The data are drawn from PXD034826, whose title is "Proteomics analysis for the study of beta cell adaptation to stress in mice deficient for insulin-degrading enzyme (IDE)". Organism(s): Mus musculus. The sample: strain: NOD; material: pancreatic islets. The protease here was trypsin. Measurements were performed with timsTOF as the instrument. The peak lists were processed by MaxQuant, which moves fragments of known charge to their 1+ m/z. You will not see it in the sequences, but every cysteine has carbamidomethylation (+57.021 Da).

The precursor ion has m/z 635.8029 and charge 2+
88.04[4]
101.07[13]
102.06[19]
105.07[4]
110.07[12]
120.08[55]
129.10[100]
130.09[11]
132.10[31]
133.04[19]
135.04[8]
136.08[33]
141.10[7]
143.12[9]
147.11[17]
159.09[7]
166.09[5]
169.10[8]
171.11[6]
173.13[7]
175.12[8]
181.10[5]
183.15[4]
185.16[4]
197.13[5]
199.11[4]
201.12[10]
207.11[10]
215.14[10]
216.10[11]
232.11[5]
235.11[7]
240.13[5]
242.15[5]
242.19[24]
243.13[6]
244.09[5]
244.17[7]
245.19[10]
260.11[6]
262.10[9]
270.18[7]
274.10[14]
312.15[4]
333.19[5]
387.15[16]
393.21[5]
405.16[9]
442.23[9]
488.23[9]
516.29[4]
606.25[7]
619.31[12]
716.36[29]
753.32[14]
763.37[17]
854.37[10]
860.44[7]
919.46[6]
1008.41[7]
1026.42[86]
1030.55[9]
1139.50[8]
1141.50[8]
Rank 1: TGERYCCVIL, probability 60%
Labelled peaks: [(102.06, "imm. E"), (132.10, "y1"), (133.04, "imm. C(cam)"), (136.08, "imm. Y"), (245.19, "y2"), (1008.41, "b8-H2O"), (1026.42, "b8"), (1139.50, "b9")]